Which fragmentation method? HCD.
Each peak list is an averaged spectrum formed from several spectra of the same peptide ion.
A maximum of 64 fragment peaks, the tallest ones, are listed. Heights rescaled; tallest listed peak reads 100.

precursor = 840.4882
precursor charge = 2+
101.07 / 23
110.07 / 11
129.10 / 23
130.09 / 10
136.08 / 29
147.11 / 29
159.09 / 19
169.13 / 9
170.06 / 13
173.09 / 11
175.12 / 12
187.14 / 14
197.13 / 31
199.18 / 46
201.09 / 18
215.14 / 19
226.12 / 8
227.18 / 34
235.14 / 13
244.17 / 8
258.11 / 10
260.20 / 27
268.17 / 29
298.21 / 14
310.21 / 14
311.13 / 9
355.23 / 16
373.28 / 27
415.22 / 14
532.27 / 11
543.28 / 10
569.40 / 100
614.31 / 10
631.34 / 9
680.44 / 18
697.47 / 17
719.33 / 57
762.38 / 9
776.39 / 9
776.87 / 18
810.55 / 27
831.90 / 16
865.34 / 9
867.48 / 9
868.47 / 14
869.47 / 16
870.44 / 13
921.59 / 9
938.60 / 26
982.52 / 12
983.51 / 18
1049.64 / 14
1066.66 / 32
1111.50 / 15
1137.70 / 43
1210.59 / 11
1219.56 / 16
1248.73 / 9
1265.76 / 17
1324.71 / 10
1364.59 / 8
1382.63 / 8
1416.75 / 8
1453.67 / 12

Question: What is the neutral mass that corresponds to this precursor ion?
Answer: 1678.962 Da = 2 × (m/z − 1.00728).

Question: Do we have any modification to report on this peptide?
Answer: No, there is none to report.

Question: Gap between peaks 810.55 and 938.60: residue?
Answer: The observed gap, 128.05, agrees with the residue mass of glutamine (Q), 128.06.

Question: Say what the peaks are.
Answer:
y1 +K 147.11
y2 +L 260.20
y3 +L 373.28
y5 +PV 569.40
y6 +Q 697.47
y7 +L 810.55
y8 +Q 938.60
y9 +Q 1066.66
y10 +A 1137.70
y11 +Q 1265.76
b2 +LT 215.14
b4 +AE 415.22
b5 +Q 543.28
b6 +A 614.31
b8 +QQ 870.44
b9 +L 983.51
y1-H2O 129.10
y1-NH3 130.09
y6-NH3 680.44
y8-NH3 921.59
y9-NH3 1049.64
y11-NH3 1248.73
b2-H2O 197.13
b3-H2O 268.17
a2 187.14
int TA 173.09
int LL-CO 199.18
int AE 201.09
int QP 226.12
int LL 227.18
int EQ 258.11
int PVL 310.21
Imm-Q 101.07

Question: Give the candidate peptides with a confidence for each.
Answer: {"LTAEQAQQLQPVLLK": "99%"}